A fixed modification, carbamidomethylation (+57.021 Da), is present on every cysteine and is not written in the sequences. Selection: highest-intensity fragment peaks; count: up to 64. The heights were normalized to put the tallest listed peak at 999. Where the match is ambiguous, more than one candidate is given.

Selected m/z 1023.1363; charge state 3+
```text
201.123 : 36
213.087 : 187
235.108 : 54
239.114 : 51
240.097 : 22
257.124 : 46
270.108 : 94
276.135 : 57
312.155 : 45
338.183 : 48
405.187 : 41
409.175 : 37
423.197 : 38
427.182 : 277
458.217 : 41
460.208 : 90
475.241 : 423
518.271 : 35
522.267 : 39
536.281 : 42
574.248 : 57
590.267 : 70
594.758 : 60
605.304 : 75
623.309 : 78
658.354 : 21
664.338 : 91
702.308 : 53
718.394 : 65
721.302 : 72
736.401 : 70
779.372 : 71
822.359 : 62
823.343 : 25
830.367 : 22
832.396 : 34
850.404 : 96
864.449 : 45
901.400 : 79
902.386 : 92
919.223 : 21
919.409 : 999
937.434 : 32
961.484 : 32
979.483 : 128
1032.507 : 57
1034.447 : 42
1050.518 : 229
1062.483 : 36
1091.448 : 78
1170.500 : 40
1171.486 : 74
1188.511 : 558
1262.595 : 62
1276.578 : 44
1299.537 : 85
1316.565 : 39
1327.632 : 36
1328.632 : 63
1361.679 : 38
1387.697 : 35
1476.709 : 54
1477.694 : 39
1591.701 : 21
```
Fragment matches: b2 at 201.12, internal PD at 213.09, internal HT at 239.11, internal QQ at 257.12, internal PGD at 270.11, internal FQ at 276.14, internal PDV at 312.16, y2 at 338.18, internal PSHT at 423.20, internal PDVD at 427.18, y3-NH3 at 458.22, y7++ at 460.21, y3 at 475.24, b5 at 522.27, internal PSHTI at 536.28, internal PDVDF at 574.25, y4 at 590.27, y10++ at 594.76, b6-H2O at 605.30, b6 at 623.31, internal PSHTIQ at 664.34, internal PDVDFQ at 702.31, b7-H2O at 718.39, y5 at 721.30, b7 at 736.40, y6 at 822.36, b8 at 864.45, y7-H2O at 901.40, y7-NH3 at 902.39, y7 at 919.41, b9-H2O at 961.48, b9 at 979.48, b10-H2O at 1032.51, y8 at 1034.45, b10 at 1050.52, y9 at 1091.45, y10-H2O at 1170.50, y10-NH3 at 1171.49, y10 at 1188.51, b12 at 1262.60, y11-NH3 at 1299.54, y11 at 1316.57, b13 at 1361.68, b14 at 1476.71, y13 at 1591.70
Proposed peptide: LSPSHTIQDAPDVDFQQPGDPTMDHYR 99%
Chemical formula: C132H195N37O46S
Precursor mass error: +3.0 ppm
Explained intensity: 87%
Source protein: Uncharacterized protein (LMXM_23_1025, E9AWC0)
Location: 44-70
Species: Leishmania mexicana
Order not shown by the fragments: L1-S2, P3-H5, P11-D12, F15-Q16, Y26-R27

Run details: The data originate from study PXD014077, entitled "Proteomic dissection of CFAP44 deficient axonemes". Species: Leishmania mexicana MHOM/GT/2001/U1103. Conditions of this sample: strain: MHOM/GT/2001/U1103 Cas9 T7; material: flagellar skeletons (axonemes) of promastigotes; genotype: parental (Cas9 T7); extract: detergent- and salt-insoluble flagellar skeleton fraction. Proteins were subjected to digestion with trypsin. MS2 spectra: HCD, acquired on Q Exactive.